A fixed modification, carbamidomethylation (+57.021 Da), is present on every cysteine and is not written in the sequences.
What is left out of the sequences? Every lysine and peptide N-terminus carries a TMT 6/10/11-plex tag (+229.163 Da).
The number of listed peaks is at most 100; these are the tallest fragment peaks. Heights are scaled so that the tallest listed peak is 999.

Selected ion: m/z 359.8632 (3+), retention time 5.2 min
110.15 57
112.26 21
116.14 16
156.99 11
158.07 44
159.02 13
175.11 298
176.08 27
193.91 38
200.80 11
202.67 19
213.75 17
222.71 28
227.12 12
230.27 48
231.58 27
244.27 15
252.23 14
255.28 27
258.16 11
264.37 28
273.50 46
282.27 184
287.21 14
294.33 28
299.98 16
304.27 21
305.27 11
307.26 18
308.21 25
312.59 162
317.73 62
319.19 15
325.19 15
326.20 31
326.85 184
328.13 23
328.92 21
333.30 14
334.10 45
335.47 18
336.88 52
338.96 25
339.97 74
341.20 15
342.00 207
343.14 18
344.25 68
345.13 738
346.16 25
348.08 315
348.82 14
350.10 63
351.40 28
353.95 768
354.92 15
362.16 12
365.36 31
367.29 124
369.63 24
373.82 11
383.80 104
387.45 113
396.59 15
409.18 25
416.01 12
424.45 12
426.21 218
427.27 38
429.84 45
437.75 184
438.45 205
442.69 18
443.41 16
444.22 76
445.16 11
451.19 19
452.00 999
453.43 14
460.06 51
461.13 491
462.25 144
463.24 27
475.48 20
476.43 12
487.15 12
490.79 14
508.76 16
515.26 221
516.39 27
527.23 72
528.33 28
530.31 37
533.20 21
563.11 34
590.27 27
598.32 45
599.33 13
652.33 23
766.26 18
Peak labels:
y1 +R: 175.11
y3 +NH: 426.21
y4 2+ +H: 282.27
y6 2+ +VA: 367.29
b1 +D: 345.13
b2 +V: 444.22
b3 +A: 515.26
b4 +H: 652.33
b4 2+: 326.85
b5 2+ +N: 383.80
b6 2+ +H: 452.00
y1-NH3: 158.07
y3-NH3: 409.18
precursor-H2O 3+: 353.95
y3 iso1: 427.27
b2 iso1: 445.16
b3 iso1: 516.39
Shortlist:
#1 DVAHNHR: firm
PTMs: only the fixed ones | Formula: C42[13C]4H73N16[15N]O13 | Theoretical neutral mass: 1076.5678 Da | Intensity explained: 52% | Protein: SRC kinase signaling inhibitor 1 (Srcin1, Q9QWI6) | Observed mass: 1076.568 Da

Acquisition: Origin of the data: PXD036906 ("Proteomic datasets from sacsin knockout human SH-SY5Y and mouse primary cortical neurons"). Organism(s): Mus musculus. Protease used: trypsin. Fragmentation | CID. Expect fragment mass errors of up to 0.5 m/z.